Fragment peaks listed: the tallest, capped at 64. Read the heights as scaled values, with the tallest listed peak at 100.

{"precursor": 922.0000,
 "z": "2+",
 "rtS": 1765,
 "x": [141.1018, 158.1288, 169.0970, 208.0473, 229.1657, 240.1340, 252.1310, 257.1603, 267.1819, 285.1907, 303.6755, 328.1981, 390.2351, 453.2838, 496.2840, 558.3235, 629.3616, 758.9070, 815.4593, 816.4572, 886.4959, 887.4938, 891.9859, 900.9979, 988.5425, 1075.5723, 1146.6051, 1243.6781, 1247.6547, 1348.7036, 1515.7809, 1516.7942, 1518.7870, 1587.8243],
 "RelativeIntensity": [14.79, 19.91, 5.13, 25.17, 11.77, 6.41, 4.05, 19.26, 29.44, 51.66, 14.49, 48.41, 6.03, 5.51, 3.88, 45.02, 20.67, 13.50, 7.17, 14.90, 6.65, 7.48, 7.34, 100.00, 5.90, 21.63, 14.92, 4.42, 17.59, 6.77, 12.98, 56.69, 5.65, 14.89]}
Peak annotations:
- y4, 390.2351
- y6 +PA, 558.3235
- y7 +A, 629.3616
- y9 +SV, 815.4593
- y10 +A, 886.4959
- y17, 1515.7809
- b2 +(+57.02)-KA, 257.1603
- b3 +A, 328.1981
- b5 +PA, 496.2840
- y3-H2O, 285.1907
- b2-NH3, 240.1340
- a1, 158.1288
- a2, 229.1657
- y10 iso1, 887.4938
Best candidate: (+57.02)-KAAPATTASTASVAPASGVK (unlikely, 35%); else another sequence or form (likely, 65%)

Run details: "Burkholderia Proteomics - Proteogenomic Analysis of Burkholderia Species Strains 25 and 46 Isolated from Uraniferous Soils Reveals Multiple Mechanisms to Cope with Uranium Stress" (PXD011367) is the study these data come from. Derived from Burkholderia sp. H5.7(2011). Cell pellets lysed in SDS buffer with freeze-thaw and bead beating; SDS-PAGE lanes cut into four sections, in-gel trypsin digestion; nanoLC C18 60 min gradient, Q Exactive HF data-dependent MS/MS; three technical replicates. Recorded for this sample: strain: SRS-46; genome: SAMN08567954; material: cells; treatment: untreated (no uranium); dose: 0 µM uranium; time: 1 day; medium: 4 M medium with 0.04% yeast extract. Protease: trypsin.